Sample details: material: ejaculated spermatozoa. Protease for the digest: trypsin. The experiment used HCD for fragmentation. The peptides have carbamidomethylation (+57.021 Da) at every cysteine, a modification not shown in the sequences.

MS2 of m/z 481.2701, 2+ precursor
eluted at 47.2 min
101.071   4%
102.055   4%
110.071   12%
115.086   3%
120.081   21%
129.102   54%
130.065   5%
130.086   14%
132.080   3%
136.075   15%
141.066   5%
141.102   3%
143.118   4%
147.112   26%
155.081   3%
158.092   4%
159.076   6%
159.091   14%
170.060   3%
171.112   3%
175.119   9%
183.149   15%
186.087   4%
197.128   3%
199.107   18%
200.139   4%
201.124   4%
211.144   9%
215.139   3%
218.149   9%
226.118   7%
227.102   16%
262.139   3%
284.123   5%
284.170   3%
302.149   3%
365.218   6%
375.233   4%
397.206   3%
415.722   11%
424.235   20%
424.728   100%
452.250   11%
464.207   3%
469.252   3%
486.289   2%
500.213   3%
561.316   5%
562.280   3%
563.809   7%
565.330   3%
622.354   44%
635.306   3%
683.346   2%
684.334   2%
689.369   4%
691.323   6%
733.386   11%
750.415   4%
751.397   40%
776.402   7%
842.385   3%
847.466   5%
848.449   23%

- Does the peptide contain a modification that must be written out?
  Yes, namely deamidation on Q3.

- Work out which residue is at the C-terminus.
  K, that is, lysine.

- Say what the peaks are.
  y1 +K at 147.11, y2 +A at 218.15, y3 +F at 365.22, y4 +S at 452.25, y5 +L at 565.33, y6 +G at 622.35, y7 +Q[+0.9840] at 751.40, y8 +P at 848.45, y8++ at 424.73, b2 +LP at 211.14, b4 +Q[+0.9840]G at 397.21, y1-H2O at 129.10, y1-NH3 at 130.09, y2-H2O at 200.14, y2-NH3 at 201.12, y7-H2O at 733.39, y8-H2O++ at 415.72, a2 at 183.15, int GL-CO at 143.12, int GL at 171.11, int PQ[+0.9840]-CO at 199.11, int PQ[+0.9840] at 227.10, int PQ[+0.9840]G at 284.12, immonium F at 120.08

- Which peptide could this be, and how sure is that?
  LPQ[+0.9840]GLSFAK 99%